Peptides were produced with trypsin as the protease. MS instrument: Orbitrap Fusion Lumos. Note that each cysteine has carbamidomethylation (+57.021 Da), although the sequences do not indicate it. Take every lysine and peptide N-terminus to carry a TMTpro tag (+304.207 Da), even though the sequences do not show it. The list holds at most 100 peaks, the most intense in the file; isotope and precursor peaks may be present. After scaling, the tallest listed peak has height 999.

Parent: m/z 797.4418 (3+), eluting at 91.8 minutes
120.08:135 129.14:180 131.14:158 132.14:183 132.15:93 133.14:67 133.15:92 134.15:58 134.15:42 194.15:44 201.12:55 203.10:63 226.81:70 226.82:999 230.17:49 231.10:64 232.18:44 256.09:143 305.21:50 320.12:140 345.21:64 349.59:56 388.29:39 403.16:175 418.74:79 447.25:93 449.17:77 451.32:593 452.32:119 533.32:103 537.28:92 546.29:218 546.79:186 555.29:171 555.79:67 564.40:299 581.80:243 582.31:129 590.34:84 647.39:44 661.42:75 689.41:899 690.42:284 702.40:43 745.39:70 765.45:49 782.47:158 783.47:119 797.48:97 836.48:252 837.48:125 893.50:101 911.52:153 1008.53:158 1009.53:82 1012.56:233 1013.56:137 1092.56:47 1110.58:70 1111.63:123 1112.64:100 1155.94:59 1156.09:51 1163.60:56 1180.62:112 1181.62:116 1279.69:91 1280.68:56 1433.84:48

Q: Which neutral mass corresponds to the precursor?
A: Subtract 1.00728 from the m/z and multiply the result by 3: 2389.304 Da.

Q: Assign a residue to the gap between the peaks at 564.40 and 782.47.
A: The gap is 218.07, which matches tryptophan (W) with dioxidation, residue mass 218.07.

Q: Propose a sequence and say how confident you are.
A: IDGVFGDTAVVTEW(+31.99)LK
Certainty: 90%

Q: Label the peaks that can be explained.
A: immonium F (120.08), reporter (129.14), reporter (131.14), reporter (132.14), reporter (132.15), reporter (133.14), reporter (133.15), reporter (134.15), reporter (134.15), internal VT (201.12), internal TE-CO (203.10), internal TE (231.10), tag ion (305.21), internal FGD (320.12), y4-H2O++ (447.25), internal TEW(+31.99) (449.17), y1 (451.32), y1 isotope (452.32), b2 (533.32), y2 (564.40), b3 (590.34), a4 (661.42), b4 (689.41), b4 isotope (690.42), y3-NH3 (765.45), y3 (782.47), y3 isotope (783.47), b5 (836.48), b5 isotope (837.48), b6 (893.50), y4 (911.52), b7 (1008.53), b7 isotope (1009.53), y5 (1012.56), y5 isotope (1013.56), y6 (1111.63), y6 isotope (1112.64), b9 (1180.62), b9 isotope (1181.62), b10 (1279.69), b10 isotope (1280.68)

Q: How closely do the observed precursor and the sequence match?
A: The calculated m/z is 797.4415, so the error is +0.4 ppm.